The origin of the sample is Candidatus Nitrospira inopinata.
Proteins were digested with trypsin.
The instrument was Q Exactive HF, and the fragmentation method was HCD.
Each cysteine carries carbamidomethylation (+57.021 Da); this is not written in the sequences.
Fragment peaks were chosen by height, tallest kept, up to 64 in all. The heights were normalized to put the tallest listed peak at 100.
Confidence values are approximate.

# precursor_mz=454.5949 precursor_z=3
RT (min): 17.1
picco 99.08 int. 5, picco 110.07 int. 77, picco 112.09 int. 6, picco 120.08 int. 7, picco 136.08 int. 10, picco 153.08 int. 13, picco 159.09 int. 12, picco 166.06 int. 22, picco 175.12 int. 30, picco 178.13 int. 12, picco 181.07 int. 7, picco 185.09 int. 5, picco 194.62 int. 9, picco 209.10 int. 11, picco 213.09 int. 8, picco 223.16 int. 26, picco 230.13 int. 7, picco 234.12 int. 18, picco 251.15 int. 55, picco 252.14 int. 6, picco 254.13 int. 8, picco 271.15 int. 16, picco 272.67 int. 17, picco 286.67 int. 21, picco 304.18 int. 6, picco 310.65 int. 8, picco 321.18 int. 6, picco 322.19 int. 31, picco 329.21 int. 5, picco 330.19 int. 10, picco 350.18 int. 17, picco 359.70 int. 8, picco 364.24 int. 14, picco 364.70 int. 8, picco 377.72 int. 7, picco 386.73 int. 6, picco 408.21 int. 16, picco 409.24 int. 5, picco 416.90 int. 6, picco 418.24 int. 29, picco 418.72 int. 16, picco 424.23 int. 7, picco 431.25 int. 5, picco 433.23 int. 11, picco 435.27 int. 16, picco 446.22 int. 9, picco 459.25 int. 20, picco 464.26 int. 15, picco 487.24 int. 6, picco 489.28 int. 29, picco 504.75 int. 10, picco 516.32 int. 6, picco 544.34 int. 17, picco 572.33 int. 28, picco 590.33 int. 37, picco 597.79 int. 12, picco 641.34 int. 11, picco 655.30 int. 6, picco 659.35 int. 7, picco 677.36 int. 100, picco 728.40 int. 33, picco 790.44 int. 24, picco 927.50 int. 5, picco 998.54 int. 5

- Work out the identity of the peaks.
  110.07 is immonium H, 112.09 is immonium R-NH3, 175.12 is y1, 209.10 is internal-AH, 223.16 is a2, 251.15 is b2, 286.67 is b5²⁺, 322.19 is internal-HLA, 364.24 is b3, 377.72 is b7-H2O²⁺, 386.73 is b7²⁺, 416.90 is y12³⁺, 418.24 is y4, 435.27 is b4, 459.25 is internal-HLAH, 464.26 is y9²⁺, 489.28 is y5, 544.34 is a5, 572.33 is b5, 590.33 is y6, 659.35 is y7-H2O, 677.36 is y7, 790.44 is y8, 927.50 is y9, 998.54 is y10

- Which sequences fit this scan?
  LHLAHISTAGSVR
Chance of being right: 99%